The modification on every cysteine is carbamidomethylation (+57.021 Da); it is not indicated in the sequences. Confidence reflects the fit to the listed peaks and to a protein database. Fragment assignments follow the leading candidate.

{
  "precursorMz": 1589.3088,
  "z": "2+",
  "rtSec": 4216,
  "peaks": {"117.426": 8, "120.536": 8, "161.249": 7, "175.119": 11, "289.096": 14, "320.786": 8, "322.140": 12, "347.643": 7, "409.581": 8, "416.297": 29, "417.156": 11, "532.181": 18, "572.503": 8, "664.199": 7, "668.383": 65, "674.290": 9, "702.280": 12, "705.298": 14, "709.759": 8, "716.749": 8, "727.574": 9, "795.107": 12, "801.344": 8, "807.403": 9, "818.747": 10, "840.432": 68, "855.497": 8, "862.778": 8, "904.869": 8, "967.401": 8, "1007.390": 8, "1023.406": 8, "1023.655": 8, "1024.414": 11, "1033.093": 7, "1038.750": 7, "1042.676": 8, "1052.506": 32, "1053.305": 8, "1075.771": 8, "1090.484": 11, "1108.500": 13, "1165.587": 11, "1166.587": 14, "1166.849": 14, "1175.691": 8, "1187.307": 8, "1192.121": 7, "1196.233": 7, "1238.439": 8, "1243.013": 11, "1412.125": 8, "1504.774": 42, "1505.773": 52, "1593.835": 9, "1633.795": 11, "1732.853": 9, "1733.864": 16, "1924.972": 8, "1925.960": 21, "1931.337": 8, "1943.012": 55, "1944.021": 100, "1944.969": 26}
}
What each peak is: y(1) = 175.119, b(3) = 322.140, y(3) = 416.297, internal CQQ = 417.156, y(5) = 668.383, b(6)-18 = 705.298, y(7) = 840.432, y(9) = 1052.506, y(10) = 1165.587, y(10) 13C = 1166.587, y(13) = 1504.774, y(13) 13C = 1505.773, y(14) = 1633.795, y(17) = 1943.012, y(17) 13C = 1944.021
Best hit: YASICQQNGIVPIVEPEILPDGDHDLKR selected as M+1 [probable]
Modifications: only the fixed ones | Intensity explained: 53%

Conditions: In terms of species, the sample is from Homo sapiens. Sample conditions: clinical group: histologically normal; time: adult; material: retina; extract: basic reversed-phase peptide fractionation; method: basic reversed-phase fractionation, LTQ Orbitrap Elite; fraction: 07. The proteins had been digested by trypsin. The experiment used HCD for fragmentation.